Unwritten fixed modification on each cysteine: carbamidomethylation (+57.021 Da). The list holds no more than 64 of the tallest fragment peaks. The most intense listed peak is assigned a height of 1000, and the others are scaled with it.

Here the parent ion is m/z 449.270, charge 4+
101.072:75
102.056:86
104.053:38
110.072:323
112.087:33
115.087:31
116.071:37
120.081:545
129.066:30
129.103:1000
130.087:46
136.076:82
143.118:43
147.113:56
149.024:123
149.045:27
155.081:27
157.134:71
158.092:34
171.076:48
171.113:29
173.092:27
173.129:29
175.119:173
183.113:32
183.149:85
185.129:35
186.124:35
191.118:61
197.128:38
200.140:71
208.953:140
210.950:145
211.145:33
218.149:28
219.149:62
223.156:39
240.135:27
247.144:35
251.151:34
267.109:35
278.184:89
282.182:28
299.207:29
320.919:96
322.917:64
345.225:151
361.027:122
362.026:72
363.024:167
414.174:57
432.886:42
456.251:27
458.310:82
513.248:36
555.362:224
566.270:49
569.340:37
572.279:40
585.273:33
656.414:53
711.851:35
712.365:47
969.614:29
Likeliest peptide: AKVFEHIGKKTPIAVR, high
Theoretical neutral mass: 1793.0676 Da; Share of listed intensity explained: 37%; From protein: Catalase (CAT, P04040); Protein positions: 97-112; Protein's organism: Homo sapiens; Precursor neutral mass: 1793.051 Da; Residues the ladder does not order: A1-K2, F4-I7, G8-K10, A14-V15
Peak annotations: 102.056 [Imm-E]; 110.072 [Imm-H]; 112.087 [Imm-R-17]; 120.081 [Imm-F]; 158.092 [y(1)-17]; 175.119 [y(1)]; 183.113 [b(2)-17]; 200.140 [b(2)]; 278.184 [y(5)^2]; 282.182 [b(3)-17]; 299.207 [b(3)]; 345.225 [y(3)]; 414.174 [int. FEH]; 458.310 [y(4)]; 513.248 [int. VFEH]; 555.362 [y(5)]; 656.414 [y(6)]; 969.614 [y(9)]

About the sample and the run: The analysed material came from Homo sapiens. Recorded for this sample: material: peripheral blood mononuclear cells; treatment: inflammatory stimulation plus dexamethasone; extract: cytoplasmic proteins. The digestion used trypsin. Ions fragmented via HCD.